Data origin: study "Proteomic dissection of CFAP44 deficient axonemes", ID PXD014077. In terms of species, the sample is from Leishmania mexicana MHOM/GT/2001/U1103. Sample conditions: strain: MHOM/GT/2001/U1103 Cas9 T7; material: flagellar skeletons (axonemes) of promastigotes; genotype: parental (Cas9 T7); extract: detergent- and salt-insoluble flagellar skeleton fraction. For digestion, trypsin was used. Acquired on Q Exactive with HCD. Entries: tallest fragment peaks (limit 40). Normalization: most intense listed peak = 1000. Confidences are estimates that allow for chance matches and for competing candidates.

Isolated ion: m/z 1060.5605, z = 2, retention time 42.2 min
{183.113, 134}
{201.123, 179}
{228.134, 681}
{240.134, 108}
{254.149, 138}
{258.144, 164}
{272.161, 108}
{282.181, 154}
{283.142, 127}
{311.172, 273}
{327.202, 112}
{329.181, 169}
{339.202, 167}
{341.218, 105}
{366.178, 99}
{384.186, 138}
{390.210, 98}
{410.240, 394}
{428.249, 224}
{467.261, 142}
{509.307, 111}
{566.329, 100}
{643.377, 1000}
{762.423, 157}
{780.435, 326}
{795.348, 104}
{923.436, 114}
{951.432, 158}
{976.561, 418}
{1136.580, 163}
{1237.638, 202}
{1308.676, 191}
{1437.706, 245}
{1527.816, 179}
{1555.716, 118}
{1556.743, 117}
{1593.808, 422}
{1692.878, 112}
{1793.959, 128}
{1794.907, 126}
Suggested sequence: GVAVTVGVEATC(+57.02)PVHPANTIK
Conf.: secure, 99%
PTMs: carbamidomethylation on C12; Chemical formula: C92H154N26O29S; Precursor mass error: -1.5 ppm; Matched intensity: 78%; Bonds covered: 11 of 20; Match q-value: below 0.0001; From protein: Voltage-dependent anion-selective channel (LMXM_02_0460, E9AJK8); Protein positions: 231-251; Protein's organism: Leishmania mexicana; Residues whose order the peaks leave open: G1-A3, G7-V8, P13-V14, P16-K21
Fragment ions: 643.377 y6+, 780.435 y7+, 976.561 y9+, 1136.580 y10+, 1237.638 y11+, 1308.676 y12+, 1437.706 y13+, 1593.808 y15+, 1692.878 y16+, 228.134 b3+, 327.202 b4+, 428.249 b5+, 762.423 y7-H2O+, 410.240 b5-H2O+, 509.307 b6-H2O+, 566.329 b7-H2O+, 183.113 int(VT-H2O), 201.123 int(VT), 240.134 int(TVG-H2O), 254.149 int(AVT-H2O), 258.144 int(TVG), 272.161 int(AVT), 283.142 int(PAN), 311.172 int(NTI-H2O), 329.181 int(NTI), 384.186 int(PANT)